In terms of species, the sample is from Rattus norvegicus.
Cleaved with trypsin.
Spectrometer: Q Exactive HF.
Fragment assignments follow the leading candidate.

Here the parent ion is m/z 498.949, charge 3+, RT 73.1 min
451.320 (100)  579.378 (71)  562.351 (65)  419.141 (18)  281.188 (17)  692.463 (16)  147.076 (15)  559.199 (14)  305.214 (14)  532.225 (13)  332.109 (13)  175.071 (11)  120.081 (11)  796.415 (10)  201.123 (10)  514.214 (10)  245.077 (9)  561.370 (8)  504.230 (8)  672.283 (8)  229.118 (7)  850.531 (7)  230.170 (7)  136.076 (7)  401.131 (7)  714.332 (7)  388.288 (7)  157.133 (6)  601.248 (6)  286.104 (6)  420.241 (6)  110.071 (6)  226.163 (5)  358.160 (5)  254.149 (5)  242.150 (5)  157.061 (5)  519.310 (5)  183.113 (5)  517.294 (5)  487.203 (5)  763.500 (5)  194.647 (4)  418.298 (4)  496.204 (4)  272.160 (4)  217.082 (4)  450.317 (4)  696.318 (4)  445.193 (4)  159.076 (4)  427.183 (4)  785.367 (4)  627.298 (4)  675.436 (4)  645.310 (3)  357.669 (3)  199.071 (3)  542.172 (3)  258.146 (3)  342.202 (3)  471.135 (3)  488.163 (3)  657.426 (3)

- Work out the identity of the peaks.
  {"147.076": "a2", "157.061": "b2-H2O", "159.076": "internal SA", "175.071": "b2", "183.113": "internal LS-H2O", "199.071": "internal SE-H2O", "201.123": "internal LS", "217.082": "internal SE", "226.163": "y1 2+", "229.118": "internal DL", "242.150": "internal LQ", "245.077": "internal ED", "254.149": "internal LSA-H2O", "272.160": "internal LSA", "286.104": "b3-H2O", "305.214": "intact tag", "332.109": "internal SED", "342.202": "internal DLL", "358.160": "internal EDL", "401.131": "b4-H2O", "419.141": "b4", "445.193": "internal SEDL", "451.320": "y1", "504.230": "a5", "514.214": "b5-H2O", "532.225": "b5", "561.370": "y2-H2O", "562.351": "y2-NH3", "579.378": "y2", "627.298": "b6-H2O", "645.310": "b6", "675.436": "y3-NH3", "692.463": "y3", "714.332": "b7-H2O", "763.500": "y4", "785.367": "b8-H2O", "850.531": "y5"}

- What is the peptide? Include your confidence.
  {"SSEDLLSALQK(tmtpro)": "confident, 99%"}

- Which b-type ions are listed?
  b2, b4, b5 and b6.

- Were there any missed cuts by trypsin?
  The peptide contains none.

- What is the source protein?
  Unconventional myosin-VI (Myo6, A0A8I6ACM8), residues 905 to 915 (other genes whose proteins hold it: 1).

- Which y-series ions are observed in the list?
  y1, y2, y3, y4 and y5.